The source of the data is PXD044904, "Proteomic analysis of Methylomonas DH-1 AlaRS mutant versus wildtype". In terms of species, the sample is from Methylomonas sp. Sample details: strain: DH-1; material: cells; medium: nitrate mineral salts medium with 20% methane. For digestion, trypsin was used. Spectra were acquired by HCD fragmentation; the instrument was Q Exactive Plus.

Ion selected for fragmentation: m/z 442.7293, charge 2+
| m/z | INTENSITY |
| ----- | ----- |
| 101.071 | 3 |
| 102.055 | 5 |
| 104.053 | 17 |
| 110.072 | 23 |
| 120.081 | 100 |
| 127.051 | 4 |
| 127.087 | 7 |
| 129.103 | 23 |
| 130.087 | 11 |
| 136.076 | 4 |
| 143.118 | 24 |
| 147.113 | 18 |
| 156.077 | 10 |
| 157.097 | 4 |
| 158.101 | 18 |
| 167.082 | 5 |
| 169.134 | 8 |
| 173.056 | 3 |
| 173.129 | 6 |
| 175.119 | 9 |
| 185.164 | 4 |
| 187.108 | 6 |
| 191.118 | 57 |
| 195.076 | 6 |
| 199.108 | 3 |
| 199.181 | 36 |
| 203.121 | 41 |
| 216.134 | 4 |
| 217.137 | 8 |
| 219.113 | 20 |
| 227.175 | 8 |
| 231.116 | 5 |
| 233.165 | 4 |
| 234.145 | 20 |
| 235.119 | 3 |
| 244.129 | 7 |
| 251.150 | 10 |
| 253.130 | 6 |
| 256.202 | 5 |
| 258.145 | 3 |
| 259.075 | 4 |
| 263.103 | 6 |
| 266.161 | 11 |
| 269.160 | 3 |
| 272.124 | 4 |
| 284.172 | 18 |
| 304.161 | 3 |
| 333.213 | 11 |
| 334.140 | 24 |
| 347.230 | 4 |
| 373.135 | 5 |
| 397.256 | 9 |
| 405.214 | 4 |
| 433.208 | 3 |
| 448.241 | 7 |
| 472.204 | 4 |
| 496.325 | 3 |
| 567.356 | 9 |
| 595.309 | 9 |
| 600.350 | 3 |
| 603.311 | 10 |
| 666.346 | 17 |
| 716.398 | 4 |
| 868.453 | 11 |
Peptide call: AFAFDVSK (very strong, 99%)
Modifications: none
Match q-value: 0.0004
Measured neutral mass: 883.444 Da
Residues whose order the peaks leave open: A1-F2
Assigned peaks: imm(F) (120.081) | y_1-H2O (129.103) | y_1-NH3 (130.087) | y_1 (147.113) | a_2 (191.118) | y_2-H2O (216.134) | b_2 (219.113) | y_2 (234.145) | y_3 (333.213) | internal AFD (334.140) | internal AFDV (433.208) | y_4 (448.241) | y_5 (595.309) | y_6 (666.346)